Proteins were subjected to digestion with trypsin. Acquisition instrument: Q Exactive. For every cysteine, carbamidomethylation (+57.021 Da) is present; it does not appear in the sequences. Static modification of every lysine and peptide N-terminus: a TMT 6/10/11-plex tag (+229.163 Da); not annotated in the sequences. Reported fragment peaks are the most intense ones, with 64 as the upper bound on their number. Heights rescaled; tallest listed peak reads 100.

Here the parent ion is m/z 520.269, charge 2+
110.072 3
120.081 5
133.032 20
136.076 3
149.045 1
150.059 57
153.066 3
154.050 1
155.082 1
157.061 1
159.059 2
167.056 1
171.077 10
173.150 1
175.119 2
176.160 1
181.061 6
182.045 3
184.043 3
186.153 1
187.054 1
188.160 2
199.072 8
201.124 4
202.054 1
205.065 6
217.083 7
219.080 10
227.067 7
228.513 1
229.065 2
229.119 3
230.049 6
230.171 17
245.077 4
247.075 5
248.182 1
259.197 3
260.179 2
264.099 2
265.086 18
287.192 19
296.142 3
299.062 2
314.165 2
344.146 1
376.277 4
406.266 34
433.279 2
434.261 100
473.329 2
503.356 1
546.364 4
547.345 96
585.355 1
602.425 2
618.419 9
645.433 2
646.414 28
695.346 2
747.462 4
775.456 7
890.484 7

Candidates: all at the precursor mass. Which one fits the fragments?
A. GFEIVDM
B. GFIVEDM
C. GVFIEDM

GFIVEDM, candidate B.

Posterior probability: 0.95
Assigned peaks:
| m/z | ion |
|---|---|
| 150.059 | y1 |
| 265.086 | y2 |
| 287.192 | b1 |
| 434.261 | b2 |
| 547.345 | b3 |
| 646.414 | b4 |
| 775.456 | b5 |
| 890.484 | b6 |
| 247.075 | y2-H2O |
| 259.197 | a1 |
| 406.266 | a2 |
| 618.419 | a4 |
| 747.462 | a5 |
| 201.124 | VE-CO internal |
| 217.083 | ED-CO internal |
| 227.067 | ED-H2O internal |
| 229.119 | VE internal |
| 245.077 | ED internal |
| 344.146 | VED internal |
| 120.081 | Imm-F |
| 230.171 | tag ion |